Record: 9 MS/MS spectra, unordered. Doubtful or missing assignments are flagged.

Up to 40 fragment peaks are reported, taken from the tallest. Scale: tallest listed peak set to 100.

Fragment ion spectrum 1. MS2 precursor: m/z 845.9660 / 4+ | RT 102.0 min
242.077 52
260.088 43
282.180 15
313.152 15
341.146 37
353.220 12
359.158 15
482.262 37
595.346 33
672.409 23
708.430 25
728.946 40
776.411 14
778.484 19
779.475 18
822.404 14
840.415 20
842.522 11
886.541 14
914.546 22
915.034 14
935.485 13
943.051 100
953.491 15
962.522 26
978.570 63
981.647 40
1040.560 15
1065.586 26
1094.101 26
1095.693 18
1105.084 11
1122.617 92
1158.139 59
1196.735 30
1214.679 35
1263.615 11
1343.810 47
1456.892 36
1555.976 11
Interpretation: DGSVPLAAEILAGGC[Propionamide]AGGSQVIFTNPLEIVK[Methyl]IR
Probability correct: 40%
Other contenders: DGSVPLAAEILAGGC[Propionamide]AGGSQVIFTNPLE[Methyl]IVKIR (prob. 35%); DGSVPLAAEILAGGC[Propionamide]AGGSQVIFTNPLEIVKIR[Methyl] (prob. 5%); another sequence or form (prob. 20%)
Interpreted peaks for the leading candidate:
981.647: y8
1095.693: y9
1196.735: y10
1343.810: y11
672.409: y11++
1456.892: y12
728.946: y12++
1555.976: y13
778.484: y13++
842.522: y14++
914.546: y16++
943.051: y17++
978.570: y18++
1065.586: y19++
1094.101: y20++
1122.617: y21++
1158.139: y22++
1214.679: y23++
260.088: b3
359.158: b4
840.415: b9
953.491: b10
242.077: b3-H2O
341.146: b4-H2O
822.404: b9-H2O
935.485: b10-H2O
282.180: PLA internal
313.152: TNP internal
353.220: PLAA internal
482.262: PLAAE internal
595.346: PLAAEI internal

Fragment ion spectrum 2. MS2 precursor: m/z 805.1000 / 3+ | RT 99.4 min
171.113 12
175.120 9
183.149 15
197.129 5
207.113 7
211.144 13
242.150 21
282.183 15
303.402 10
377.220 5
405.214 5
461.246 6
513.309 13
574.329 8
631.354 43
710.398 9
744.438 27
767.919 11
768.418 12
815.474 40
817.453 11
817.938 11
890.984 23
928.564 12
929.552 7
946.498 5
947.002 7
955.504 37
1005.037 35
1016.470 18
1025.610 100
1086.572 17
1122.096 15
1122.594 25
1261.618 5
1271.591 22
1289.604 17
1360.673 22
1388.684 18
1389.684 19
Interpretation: GIAYVEFVDVSSVPLAIGLTGQR with a sodium ion in place of a proton (+21.982 Da) (unlocalised)
Probability correct: 90%
Interpreted peaks:
175.120: y1
461.246: y4
574.329: y5
631.354: y6
744.438: y7
815.474: y8
928.564: y9
1025.610: y10
513.309: y10++
767.919: y15++
817.453: y16++
890.984: y17++
955.504: y18++
1005.037: y19++
1086.572: y20++
1122.096: y21++
171.113: b2
242.150: b3
405.214: b4
1016.470: b9
1289.604: b12
1388.684: b13
946.498: y18-H2O++
947.002: y18-NH3++
1271.591: b12-H2O
377.220: a4
1261.618: a12
1360.673: a13
183.149: PL-CO internal
197.129: VP internal
211.144: PL internal
282.183: PLA internal
768.418: y15++ 13C
1122.594: y21++ 13C
1389.684: b13 13C

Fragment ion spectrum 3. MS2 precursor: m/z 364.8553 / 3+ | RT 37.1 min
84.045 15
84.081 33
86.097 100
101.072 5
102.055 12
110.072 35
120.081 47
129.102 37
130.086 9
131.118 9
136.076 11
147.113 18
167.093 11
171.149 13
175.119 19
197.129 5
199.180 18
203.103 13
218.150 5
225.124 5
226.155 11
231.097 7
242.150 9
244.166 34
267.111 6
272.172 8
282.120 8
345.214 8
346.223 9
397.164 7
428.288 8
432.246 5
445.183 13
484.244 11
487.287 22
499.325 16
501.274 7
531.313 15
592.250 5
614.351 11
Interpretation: [Carbamidomethyl]-HSYFEKPK
Probability correct: 65%
Other contenders: another sequence or form (prob. 35%)
Interpreted peaks:
147.113: y1
244.166: y2
282.120: b2
445.183: b3
592.250: b4
129.102: y1-H2O
130.086: y1-NH3
226.155: y2-H2O
242.150: y4-H2O++
167.093: a1
84.045: immonium E-H2O
84.081: immonium K-NH3
102.055: immonium E
110.072: immonium H
120.081: immonium F
136.076: immonium Y

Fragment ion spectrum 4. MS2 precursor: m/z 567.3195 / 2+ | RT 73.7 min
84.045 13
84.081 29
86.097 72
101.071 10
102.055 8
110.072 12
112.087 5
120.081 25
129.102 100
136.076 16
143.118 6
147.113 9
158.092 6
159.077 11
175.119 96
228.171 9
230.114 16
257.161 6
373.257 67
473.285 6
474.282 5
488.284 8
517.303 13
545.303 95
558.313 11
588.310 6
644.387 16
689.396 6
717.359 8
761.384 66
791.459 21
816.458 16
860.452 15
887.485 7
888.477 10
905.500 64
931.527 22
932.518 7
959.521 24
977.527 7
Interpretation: TGAAPIIDVVR with a sodium ion in place of a proton (+21.982 Da) (unlocalised)
Probability correct: 60%
Other contenders: another sequence or form (prob. 40%)
Interpreted peaks:
175.119: y1
373.257: y3
488.284: y9++
159.077: b2
230.114: b3
761.384: b8
860.452: b9
959.521: b10
158.092: y1-NH3
257.161: y2-NH3
816.458: y7-NH3
931.527: a10
558.313: p-H2O++
86.097: immonium L/I
112.087: immonium R-NH3

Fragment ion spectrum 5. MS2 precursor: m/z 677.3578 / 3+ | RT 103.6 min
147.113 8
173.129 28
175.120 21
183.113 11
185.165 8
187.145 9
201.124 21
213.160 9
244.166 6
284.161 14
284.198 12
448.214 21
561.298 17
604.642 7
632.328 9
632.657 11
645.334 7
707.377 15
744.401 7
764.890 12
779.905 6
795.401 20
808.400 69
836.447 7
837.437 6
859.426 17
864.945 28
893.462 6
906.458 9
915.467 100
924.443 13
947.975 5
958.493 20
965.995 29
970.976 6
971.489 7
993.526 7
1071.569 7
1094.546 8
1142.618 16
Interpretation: VTTLSDVVVGLESFIGSER, carrying a sodium ion in place of a proton (+21.982 Da) at an undetermined site
Probability correct: 90%
Interpreted peaks:
175.120: y1
448.214: y4
561.298: y5
795.401: y7
924.443: y8
1094.546: y10
764.890: y14++
808.400: y15++
864.945: y16++
915.467: y17++
965.995: y18++
201.124: b2
837.437: b8
993.526: b10
906.458: y17-H2O++
183.113: b2-H2O
284.161: b3-H2O
173.129: a2

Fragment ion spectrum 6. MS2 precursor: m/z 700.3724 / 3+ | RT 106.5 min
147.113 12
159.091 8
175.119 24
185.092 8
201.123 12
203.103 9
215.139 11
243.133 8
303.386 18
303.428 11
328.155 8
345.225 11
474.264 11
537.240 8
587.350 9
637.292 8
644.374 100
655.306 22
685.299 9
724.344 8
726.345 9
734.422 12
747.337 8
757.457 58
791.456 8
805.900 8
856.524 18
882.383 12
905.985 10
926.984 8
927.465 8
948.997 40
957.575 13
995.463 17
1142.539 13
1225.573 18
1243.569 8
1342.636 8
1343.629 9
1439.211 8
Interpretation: TTSNDIVEIFTVLGIEAVR, carrying a sodium ion in place of a proton (+21.982 Da) at an undetermined site
Probability correct: 90%
Interpreted peaks:
175.119: y1
345.225: y3
474.264: y4
587.350: y5
644.374: y6
757.457: y7
856.524: y8
957.575: y9
734.422: y13++
948.997: y17++
203.103: b2
882.383: b8
995.463: b9
1142.539: b10
1243.569: b11
1342.636: b12
185.092: b2-H2O
1225.573: b11-H2O
201.123: TV internal
215.139: IE-CO internal
243.133: IE internal
1343.629: b12 13C

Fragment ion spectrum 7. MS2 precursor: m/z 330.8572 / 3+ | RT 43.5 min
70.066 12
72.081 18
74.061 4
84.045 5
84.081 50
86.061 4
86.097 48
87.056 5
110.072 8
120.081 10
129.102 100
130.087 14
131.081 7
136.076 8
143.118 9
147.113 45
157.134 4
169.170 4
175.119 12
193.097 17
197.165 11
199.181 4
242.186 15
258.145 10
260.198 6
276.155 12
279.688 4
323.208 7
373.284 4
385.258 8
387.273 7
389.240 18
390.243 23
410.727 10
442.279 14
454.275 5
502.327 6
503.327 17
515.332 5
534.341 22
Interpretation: LGSTDKELK
Probability correct: 15%
Other contenders: GLRLC[Trioxidation]RPK (prob. 15%); another sequence or form (prob. 70%)
Interpreted peaks for the leading candidate:
147.113: y1
74.061: y1++
260.198: y2
389.240: y3
410.727: y7++
258.145: b3
129.102: y1-H2O
130.087: y1-NH3
242.186: y2-H2O
143.118: a2
84.045: immonium E-H2O
84.081: immonium K-NH3
86.097: immonium L/I

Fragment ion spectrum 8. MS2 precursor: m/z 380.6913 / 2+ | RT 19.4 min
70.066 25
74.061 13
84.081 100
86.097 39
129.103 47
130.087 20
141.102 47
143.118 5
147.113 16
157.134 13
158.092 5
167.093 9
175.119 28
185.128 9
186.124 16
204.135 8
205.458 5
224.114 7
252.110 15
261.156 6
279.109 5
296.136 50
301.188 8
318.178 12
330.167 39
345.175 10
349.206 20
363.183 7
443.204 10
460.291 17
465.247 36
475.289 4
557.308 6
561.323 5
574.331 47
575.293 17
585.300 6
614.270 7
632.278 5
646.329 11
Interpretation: [Carbamidomethyl]-THFGGGK
Probability correct: 65%
Other contenders: another sequence or form (prob. 35%)
Interpreted peaks:
147.113: y1
204.135: y2
261.156: y3
318.178: y4
465.247: y5
296.136: b2
443.204: b3
614.270: b6
129.103: y1-H2O
130.087: y1-NH3
186.124: y2-H2O
74.061: immonium T
84.081: immonium K-NH3

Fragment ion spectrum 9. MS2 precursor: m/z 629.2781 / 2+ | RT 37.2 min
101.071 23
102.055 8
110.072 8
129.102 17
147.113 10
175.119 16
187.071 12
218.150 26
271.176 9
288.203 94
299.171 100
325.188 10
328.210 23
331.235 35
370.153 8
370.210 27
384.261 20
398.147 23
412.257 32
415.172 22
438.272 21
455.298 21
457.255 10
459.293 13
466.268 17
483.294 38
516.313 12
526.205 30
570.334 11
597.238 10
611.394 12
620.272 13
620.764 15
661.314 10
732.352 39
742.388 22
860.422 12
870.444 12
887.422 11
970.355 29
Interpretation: YD[Dehydrated]HQAEEDLR
Probability correct: 85%
Other contenders: another sequence or form (prob. 15%)
Interpreted peaks:
175.119: y1
288.203: y2
661.314: y5
732.352: y6
398.147: b3
526.205: b4
597.238: b5
970.355: b8
271.176: y2-NH3
370.153: a3
620.272: p-H2O++
620.764: p-NH3++
101.071: immonium Q
102.055: immonium E
110.072: immonium H

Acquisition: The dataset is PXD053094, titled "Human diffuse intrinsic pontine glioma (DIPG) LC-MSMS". The biological source of the sample is Homo sapiens. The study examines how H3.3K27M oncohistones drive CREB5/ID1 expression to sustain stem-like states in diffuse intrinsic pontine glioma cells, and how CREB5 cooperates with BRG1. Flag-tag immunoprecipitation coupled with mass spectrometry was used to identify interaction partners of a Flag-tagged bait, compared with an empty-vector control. The sample: material: anti-Flag immunoprecipitate from whole-cell lysate; extract: Flag affinity pull-down, SDS-PAGE gel bands. Digested with trypsin. MS2 spectra: HCD, acquired on Q Exactive HF.